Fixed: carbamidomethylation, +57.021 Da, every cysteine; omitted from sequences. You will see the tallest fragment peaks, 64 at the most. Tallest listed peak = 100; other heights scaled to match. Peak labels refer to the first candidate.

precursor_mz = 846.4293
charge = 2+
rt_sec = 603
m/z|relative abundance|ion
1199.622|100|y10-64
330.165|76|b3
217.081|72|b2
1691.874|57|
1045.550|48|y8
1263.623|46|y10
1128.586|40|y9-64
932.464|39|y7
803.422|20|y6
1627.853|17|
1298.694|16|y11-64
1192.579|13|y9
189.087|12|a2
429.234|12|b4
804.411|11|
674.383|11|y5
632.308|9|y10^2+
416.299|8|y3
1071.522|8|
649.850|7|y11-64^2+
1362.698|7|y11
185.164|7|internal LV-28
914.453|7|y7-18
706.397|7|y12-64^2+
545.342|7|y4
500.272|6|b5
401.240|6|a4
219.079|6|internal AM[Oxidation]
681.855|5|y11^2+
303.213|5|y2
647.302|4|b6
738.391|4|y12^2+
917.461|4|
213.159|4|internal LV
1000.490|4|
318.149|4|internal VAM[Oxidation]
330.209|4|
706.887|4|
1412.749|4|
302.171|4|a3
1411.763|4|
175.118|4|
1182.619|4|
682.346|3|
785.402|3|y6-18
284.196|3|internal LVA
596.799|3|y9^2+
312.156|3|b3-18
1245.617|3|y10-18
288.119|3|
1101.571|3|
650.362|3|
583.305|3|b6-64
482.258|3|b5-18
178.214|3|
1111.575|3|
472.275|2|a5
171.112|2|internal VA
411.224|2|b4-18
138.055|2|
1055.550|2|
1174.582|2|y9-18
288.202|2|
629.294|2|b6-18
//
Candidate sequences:
1. SELVAM[Oxidation]LEEEELRK [99%]
Mods: oxidation on M6; Molecular formula: C71H122N18O27S; Calculated mass: 1690.8448 Da; Precursor mass error: -0.4 ppm; Share of listed intensity explained: 81%; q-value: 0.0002; Measured neutral mass: 1690.844 Da; Residues whose order the peaks leave open: S1-E2, R13-K14

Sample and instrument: The digestion used trypsin. Data acquired on Orbitrap Fusion Lumos.